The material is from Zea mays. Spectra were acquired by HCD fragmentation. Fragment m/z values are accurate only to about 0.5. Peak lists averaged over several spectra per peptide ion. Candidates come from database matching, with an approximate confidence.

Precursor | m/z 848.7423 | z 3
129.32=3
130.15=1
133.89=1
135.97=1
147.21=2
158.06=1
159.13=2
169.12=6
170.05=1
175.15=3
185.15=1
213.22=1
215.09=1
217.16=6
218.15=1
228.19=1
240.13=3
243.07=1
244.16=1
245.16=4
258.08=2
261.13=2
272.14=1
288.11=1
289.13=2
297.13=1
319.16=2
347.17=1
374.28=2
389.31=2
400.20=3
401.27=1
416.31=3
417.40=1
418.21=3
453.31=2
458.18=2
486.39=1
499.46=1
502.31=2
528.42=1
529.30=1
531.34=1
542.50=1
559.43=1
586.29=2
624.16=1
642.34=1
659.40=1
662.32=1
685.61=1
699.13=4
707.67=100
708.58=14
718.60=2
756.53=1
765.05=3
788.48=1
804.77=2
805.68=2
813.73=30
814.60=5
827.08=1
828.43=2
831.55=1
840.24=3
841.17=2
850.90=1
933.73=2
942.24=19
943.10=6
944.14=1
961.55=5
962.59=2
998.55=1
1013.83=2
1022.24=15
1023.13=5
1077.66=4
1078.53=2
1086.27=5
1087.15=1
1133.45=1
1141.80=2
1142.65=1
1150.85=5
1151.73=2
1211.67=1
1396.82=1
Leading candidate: LMEQC(cam)WAPDPAQRPAFTEIAGR (99%)
Formula: C111H170N32O33S2
Monoisotopic mass: 2543.2049 Da
Bonds covered: 10 of 21
Residues the ladder does not order: L1-M2, W6-A7, P10-R13, P14-E18, I19-G21
Annotated peaks:
707.67	y13(2+)
813.73	y15(2+)
942.24	y17(2+)
1022.24	y18(2+)
217.16	a2
1150.85	y20(2+)
961.55	y9
1086.27	y19(2+)
245.16	b2
175.15	y1
416.31	y4
765.05	y14(2+)
159.13	imm. W
1141.80	y20-H2O(2+)
374.28	b3
962.59	y9 iso1